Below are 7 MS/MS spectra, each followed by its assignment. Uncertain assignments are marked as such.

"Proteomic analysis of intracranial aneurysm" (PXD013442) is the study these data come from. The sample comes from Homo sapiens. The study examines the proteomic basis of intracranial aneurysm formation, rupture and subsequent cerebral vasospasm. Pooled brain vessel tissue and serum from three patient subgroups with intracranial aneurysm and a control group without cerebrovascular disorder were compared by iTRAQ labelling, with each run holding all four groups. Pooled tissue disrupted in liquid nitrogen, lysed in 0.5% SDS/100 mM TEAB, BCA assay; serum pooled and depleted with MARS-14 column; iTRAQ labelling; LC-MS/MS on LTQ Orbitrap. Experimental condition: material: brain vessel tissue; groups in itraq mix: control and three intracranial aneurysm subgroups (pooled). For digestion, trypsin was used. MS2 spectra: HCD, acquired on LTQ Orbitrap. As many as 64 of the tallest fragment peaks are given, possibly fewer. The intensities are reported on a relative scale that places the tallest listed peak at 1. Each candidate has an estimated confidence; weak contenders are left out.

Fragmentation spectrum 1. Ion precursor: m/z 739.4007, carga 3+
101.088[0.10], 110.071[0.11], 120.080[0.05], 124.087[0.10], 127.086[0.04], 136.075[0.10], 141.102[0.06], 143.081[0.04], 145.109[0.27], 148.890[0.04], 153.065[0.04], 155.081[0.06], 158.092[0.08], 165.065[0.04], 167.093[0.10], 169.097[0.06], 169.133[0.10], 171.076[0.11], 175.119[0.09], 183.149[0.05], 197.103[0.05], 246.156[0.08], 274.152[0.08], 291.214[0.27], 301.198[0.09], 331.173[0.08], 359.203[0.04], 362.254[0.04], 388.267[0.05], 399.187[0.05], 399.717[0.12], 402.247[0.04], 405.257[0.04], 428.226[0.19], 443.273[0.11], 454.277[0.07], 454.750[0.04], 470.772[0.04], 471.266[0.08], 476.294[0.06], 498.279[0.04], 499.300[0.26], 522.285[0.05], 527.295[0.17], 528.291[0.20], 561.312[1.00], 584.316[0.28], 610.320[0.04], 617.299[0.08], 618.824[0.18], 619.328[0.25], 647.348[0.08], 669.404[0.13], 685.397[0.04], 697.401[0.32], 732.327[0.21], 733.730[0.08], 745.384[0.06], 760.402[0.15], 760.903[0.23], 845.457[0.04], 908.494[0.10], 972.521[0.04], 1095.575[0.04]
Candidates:
1. (itraq4)-EGPVGLP(ox)GIDGRP(ox)GPIGPAGAR (prob. 65%)
2. something else (prob. 35%)
Neutral mass: 2215.180 Da
Peak labels: y(1) +R (175.119); y(2) +A (246.156); y(5) +PAG (471.266); y(6) +G (528.291); y(10) (908.494); y(10) 2+ (454.750); y(12) 2+ +GR (561.312); y(13) 2+ +D (618.824); y(16) 2+ +P(ox)GI (760.402); y(18) 2+ +GL (845.457); b(1) +(itraq4)-E (274.152); b(2) +G (331.173); b(3) +P (428.226); b(4) +V (527.295); b(5) +G (584.316); b(6) +L (697.401); b(10) (1095.575); y(1)-NH3 (158.092); a(4) (499.300); a(6) (669.404); precursor-NH3 3+ (733.730); internal-GP-CO (127.086); internal-PA-CO (141.102); internal-P(ox)G-CO (143.081); internal-GP (155.081); internal-PA (169.097); internal-P(ox)G (171.076); internal-P(ox)GID (399.187); tag ion (145.109); y(13) 2+ iso1 (619.328); y(16) 2+ iso1 (760.903)

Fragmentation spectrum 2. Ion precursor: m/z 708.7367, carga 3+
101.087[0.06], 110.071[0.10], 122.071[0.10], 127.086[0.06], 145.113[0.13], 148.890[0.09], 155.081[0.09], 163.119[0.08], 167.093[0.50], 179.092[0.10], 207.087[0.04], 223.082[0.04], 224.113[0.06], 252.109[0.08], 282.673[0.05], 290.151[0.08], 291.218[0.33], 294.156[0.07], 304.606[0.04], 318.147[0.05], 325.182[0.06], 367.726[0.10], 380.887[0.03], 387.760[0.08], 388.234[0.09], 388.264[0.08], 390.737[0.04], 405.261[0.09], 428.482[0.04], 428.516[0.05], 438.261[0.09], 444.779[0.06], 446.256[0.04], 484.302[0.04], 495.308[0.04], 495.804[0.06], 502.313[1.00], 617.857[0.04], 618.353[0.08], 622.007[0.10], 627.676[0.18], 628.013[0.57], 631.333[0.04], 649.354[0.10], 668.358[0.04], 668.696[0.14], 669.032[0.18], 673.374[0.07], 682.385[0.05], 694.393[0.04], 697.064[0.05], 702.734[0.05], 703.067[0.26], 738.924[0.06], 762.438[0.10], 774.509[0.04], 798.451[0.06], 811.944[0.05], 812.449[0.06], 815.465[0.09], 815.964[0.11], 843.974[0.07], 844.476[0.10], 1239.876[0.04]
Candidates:
1. (itraq4)-VH(cam)GPGIQSGTTNK(itraq4)PNK(itraq4) (prob. 75%)
2. something else (prob. 25%)
Neutral mass: 2123.188 Da
Peak labels: y(1) +K(itraq4) (291.218); y(2) +N (405.261); y(3) +P (502.313); y(4) +K(itraq4) (774.509); y(4) 2+ (387.760); y(5) 2+ +N (444.779); y(6) 2+ +T (495.308); y(9) 2+ +SGT (617.857); y(13) 2+ (815.465); y(14) 2+ +G (843.974); y(15) 3+ +H(cam) (627.676); b(2) +(itraq4)-VH(cam) (438.261); b(5) +GPG (649.354); b(5) 2+ (325.182); b(6) +I (762.438); b(13) 2+ (811.944); y(2)-NH3 (388.234); y(3)-H2O (484.302); y(10)-NH3 2+ (673.374); b(5)-H2O (631.333); precursor-H2O 3+ (702.734); precursor-NH3 3+ (703.067); internal-GP-CO (127.086); internal-GP (155.081); internal-H(cam)G-CO (224.113); internal-H(cam)G (252.109); immonium H (110.071); b(13) 2+ iso1 (812.449); y(13) 2+ iso1 (815.964); y(14) 2+ iso1 (844.476)

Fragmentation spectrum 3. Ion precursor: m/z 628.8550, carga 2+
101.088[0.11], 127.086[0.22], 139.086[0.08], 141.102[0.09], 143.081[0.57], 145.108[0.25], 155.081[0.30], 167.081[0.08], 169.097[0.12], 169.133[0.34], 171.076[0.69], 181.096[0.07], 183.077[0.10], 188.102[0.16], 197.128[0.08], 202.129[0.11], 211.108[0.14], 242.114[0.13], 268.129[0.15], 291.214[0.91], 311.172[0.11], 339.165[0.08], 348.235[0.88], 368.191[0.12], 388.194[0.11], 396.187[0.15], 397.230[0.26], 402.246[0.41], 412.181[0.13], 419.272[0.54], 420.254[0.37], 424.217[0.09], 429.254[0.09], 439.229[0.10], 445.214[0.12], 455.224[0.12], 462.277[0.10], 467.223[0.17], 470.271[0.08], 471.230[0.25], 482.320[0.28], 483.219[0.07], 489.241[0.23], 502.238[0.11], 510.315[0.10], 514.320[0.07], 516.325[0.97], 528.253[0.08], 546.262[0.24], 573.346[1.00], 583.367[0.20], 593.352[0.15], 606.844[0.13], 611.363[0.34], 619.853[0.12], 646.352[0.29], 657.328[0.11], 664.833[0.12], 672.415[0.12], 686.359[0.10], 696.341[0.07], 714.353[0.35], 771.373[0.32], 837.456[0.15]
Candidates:
1. (itraq4)-VH(ox)LTPEEK(itraq4) (prob. 60%)
2. something else (prob. 40%)
Neutral mass: 1255.695 Da
Peak labels: y(1) +K(itraq4) (291.214); y(2) +E (420.254); y(4) +PE (646.352); b(2) +(itraq4)-VH(ox) (397.230); b(3) +L (510.315); b(4) +T (611.363); b(6) +PE (837.456); y(2)-H2O (402.246); b(4)-H2O (593.352); a(3) (482.320); a(4) (583.367); precursor-H2O 2+ (619.853); internal-H(ox)LT (368.191); tag ion (145.108)

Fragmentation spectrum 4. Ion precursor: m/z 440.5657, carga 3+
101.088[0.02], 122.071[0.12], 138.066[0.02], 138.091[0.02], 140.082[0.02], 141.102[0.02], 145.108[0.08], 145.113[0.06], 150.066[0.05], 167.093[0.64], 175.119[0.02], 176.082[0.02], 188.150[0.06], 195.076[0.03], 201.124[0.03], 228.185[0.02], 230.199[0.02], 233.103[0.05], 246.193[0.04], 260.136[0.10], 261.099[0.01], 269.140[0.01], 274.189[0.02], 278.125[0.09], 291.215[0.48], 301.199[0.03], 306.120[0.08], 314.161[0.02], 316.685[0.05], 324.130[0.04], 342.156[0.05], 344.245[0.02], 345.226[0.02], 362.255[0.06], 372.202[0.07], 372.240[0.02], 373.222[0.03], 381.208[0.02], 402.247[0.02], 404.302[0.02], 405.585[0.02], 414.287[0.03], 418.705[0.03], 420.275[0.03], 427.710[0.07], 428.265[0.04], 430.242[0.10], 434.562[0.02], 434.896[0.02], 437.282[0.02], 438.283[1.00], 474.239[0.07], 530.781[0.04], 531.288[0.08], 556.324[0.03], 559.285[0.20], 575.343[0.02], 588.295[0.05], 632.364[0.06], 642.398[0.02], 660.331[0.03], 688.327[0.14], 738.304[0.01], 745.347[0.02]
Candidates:
1. (itraq4)-DLGEEH(cam)FK(itraq4) (prob. 75%)
2. something else (prob. 25%)
Neutral mass: 1318.675 Da
Peak labels: y(1) +K(itraq4) (291.215); y(2) +F (438.283); y(3) +H(cam) (632.364); y(3) 2+ (316.685); y(4) 2+ +E (381.208); y(6) 2+ +GE (474.239); y(7) 2+ +L (530.781); b(1) +(itraq4)-D (260.136); b(2) +L (373.222); b(3) +G (430.242); b(4) +E (559.285); b(5) +E (688.327); y(1)-NH3 (274.189); y(2)-H2O (420.275); y(4)-H2O 2+ (372.202); a(2) (345.226); a(3) (402.247); a(4) (531.288); a(5) (660.331); precursor-H2O 3+ (434.562); internal-EH(cam)-H2O (306.120); internal-H(cam)F-CO (314.161); internal-EH(cam) (324.130); internal-H(cam)F (342.156); tag ion (145.108); precursor-H2O 3+ iso1 (434.896)

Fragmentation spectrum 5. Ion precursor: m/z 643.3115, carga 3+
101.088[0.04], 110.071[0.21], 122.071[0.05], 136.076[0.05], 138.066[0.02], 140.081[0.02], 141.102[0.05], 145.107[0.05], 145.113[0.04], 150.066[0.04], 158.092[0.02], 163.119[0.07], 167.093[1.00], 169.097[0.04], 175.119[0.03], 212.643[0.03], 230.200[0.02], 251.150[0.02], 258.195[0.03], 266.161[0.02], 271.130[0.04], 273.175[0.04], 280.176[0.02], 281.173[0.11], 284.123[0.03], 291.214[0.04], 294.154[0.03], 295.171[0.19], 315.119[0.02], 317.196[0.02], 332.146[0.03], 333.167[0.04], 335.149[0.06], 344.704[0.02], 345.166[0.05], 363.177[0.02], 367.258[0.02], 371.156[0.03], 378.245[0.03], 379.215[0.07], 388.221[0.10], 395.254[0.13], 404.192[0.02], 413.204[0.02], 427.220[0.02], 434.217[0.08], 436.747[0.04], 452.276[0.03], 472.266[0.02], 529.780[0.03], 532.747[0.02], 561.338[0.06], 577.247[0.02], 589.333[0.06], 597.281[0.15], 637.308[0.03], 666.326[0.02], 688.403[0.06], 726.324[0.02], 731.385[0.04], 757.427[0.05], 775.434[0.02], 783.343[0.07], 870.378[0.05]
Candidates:
1. (itraq4)-LHH(cam)VSPADSGEYVC(cam)R (prob. 65%)
2. (itraq4)-LH(cam)HVSPADSGEYVC(cam)R (prob. 10%)
3. something else (prob. 25%)
Neutral mass: 1926.913 Da
Peak labels for the leading candidate: y(1) +R (175.119); y(2) +C(cam) (335.149); y(3) +V (434.217); y(4) +Y (597.281); y(5) +E (726.324); y(6) +G (783.343); y(7) +S (870.378); y(10) 2+ +PAD (577.247); b(1) +(itraq4)-L (258.195); b(2) +H (395.254); b(3) +H(cam) (589.333); b(3) 2+ (295.171); b(4) +V (688.403); b(4) 2+ (344.704); b(5) +S (775.434); b(5) 2+ (388.221); b(6) 2+ +P (436.747); b(7) 2+ +A (472.266); b(8) 2+ +D (529.780); b(11) 2+ +SGE (666.326); y(1)-NH3 (158.092); b(5)-H2O (757.427); b(5)-H2O 2+ (379.215); a(1) (230.200); a(2) (367.258); a(3) (561.338); precursor-H2O 3+ (637.308); internal-PA-CO (141.102); internal-PA (169.097); internal-H(cam)V-CO (266.161); internal-PAD (284.123); internal-H(cam)V (294.154); internal-HH(cam) (332.146); internal-SPAD (371.156); immonium H (110.071); immonium Y (136.076)

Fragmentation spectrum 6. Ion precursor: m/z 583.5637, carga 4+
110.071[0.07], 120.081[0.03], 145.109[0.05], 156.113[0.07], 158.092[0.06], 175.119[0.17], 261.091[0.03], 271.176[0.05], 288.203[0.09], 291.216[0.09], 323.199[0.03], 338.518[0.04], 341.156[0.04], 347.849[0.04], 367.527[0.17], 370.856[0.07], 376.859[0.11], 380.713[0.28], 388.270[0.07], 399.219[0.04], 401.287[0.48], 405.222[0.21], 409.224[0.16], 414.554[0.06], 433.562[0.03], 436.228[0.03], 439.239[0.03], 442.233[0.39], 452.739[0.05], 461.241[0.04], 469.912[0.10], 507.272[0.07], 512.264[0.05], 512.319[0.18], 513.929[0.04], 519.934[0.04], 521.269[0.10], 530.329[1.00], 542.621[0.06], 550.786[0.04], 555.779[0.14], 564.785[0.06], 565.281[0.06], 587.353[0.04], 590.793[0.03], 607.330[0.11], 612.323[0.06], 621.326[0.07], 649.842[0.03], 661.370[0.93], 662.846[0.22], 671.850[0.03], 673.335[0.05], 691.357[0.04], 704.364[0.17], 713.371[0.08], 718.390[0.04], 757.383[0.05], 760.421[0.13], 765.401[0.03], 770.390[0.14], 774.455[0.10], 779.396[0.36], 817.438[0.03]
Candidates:
1. (itraq4)-NNK(itraq4)DSH(cam)SLTTNIMEILR (prob. 55%)
2. (itraq4)-NNK(itraq4)D(cam)SHSLTTNIMEILR (prob. 15%)
3. something else (prob. 30%)
Neutral mass: 2330.226 Da
Peak labels for the leading candidate: y(1) +R (175.119); y(2) +L (288.203); y(3) +I (401.287); y(4) +E (530.329); y(5) +M (661.370); y(6) +I (774.455); b(3) 2+ +(itraq4)-NNK(itraq4) (323.199); b(4) +D (760.421); b(4) 2+ (380.713); b(6) 2+ +SH(cam) (521.269); b(6) 3+ (347.849); b(7) 2+ +S (564.785); b(7) 3+ (376.859); b(8) 2+ +L (621.326); b(8) 3+ (414.554); b(9) 2+ +T (671.850); b(11) 2+ +TN (779.396); b(11) 3+ (519.934); y(1)-NH3 (158.092); y(2)-NH3 (271.176); y(4)-H2O (512.319); b(6)-H2O 2+ (512.264); b(7)-H2O 2+ (555.779); b(8)-H2O 2+ (612.323); b(9)-H2O 2+ (662.846); b(10)-H2O 2+ (713.371); b(11)-H2O 2+ (770.390); internal-ME (261.091); immonium H (110.071); tag ion (145.109)

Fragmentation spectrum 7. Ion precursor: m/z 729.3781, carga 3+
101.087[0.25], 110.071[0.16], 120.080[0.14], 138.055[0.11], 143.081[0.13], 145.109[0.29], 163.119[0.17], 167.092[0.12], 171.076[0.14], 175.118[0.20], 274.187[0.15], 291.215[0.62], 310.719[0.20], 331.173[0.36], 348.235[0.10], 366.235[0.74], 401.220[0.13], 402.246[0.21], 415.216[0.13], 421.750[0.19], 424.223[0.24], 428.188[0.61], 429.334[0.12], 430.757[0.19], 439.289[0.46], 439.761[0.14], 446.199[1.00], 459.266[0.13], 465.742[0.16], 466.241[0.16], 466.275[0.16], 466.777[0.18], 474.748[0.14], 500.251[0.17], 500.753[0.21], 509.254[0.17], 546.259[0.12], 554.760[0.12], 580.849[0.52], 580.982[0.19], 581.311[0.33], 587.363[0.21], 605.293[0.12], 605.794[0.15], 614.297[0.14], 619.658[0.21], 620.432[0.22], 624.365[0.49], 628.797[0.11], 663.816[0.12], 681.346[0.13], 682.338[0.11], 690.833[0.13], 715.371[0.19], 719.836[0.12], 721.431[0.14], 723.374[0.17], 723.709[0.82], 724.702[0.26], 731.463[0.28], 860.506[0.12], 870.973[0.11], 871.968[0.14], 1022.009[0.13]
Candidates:
1. (itraq4)-ADDK(itraq4)ETC(cam)FAEE(-h2o)GK(itraq4)K(itraq4) (prob. 80%)
2. (itraq4)-ADDK(itraq4)ETC(cam)FAE(-h2o)EGK(itraq4)K(itraq4) (prob. 5%)
Neutral mass: 2185.112 Da
Peak labels for the leading candidate: y(1) +K(itraq4) (291.215); y(3) +GK(itraq4) (620.432); y(3) 2+ (310.719); y(4) +E(-h2o) (731.463); y(4) 2+ (366.235); y(5) +E (860.506); y(5) 2+ (430.757); y(6) 2+ +A (466.275); y(11) 2+ (870.973); y(11) 3+ (580.982); b(2) +(itraq4)-AD (331.173); b(3) +D (446.199); b(5) 2+ +K(itraq4)E (424.223); b(6) 2+ +T (474.748); b(7) 2+ +C(cam) (554.760); b(9) 2+ +FA (663.816); y(1)-NH3 (274.187); y(5)-H2O 2+ (421.750); b(3)-H2O (428.188); b(5)-H2O 2+ (415.216); b(6)-H2O 2+ (465.742); precursor-H2O 3+ (723.374); precursor-NH3 3+ (723.709); internal-K(itraq4)E (402.246); immonium F (120.080); tag ion (145.109); b(6)-H2O 2+ iso1 (466.241); y(6) 2+ iso1 (466.777); y(11) 3+ iso1 (581.311)